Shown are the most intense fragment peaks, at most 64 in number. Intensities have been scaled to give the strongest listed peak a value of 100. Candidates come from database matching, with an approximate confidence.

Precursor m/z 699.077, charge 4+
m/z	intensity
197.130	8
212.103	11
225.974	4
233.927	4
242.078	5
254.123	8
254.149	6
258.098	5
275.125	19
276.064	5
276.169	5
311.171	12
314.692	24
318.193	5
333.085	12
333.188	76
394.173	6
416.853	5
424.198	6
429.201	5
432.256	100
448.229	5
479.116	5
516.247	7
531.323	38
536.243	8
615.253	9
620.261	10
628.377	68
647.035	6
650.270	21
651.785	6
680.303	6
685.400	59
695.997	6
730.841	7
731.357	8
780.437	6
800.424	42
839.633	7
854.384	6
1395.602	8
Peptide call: QEAPRNM[Oxidation]VHPNVIC[Carbamidomethyl]DGC[Carbamidomethyl]NGPVVGTR (0.85)
PTMs: oxidation on M7, carbamidomethylation on C14 and carbamidomethylation on C17; Source protein: Sequestosome-1 (SQSTM1, Q13501); Organism: Homo sapiens; Observed mass: 2792.279 Da; Residues whose order the peaks leave open: Q1-N18, T24-R25
What each peak is: y4 = 432.26 | y3 = 333.19 | y6 = 628.38 | y7 = 685.40 | y5 = 531.32 | y6++ = 314.69 | internal-PNV = 311.17 | internal-C[Carbamidomethyl]DG = 333.09 | internal-PN = 212.10 | internal-PV = 197.13 | internal-GPV = 254.15 | internal-C[Carbamidomethyl]D = 276.06 | y2 = 276.17 | internal-VHPN = 448.23

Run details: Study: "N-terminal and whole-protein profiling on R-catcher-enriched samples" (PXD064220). Species sampled: Homo sapiens. The sample: material: cell line lysate, R-catcher-enriched proteins; treatment: R-catcher pull-down (N-terminal arginylation binder); extract: whole-protein tryptic digest, high-pH RPLC fractionated; fraction: high-pH fraction 02. Enzymatic digestion was performed using trypsin. Setup: Q Exactive, HCD.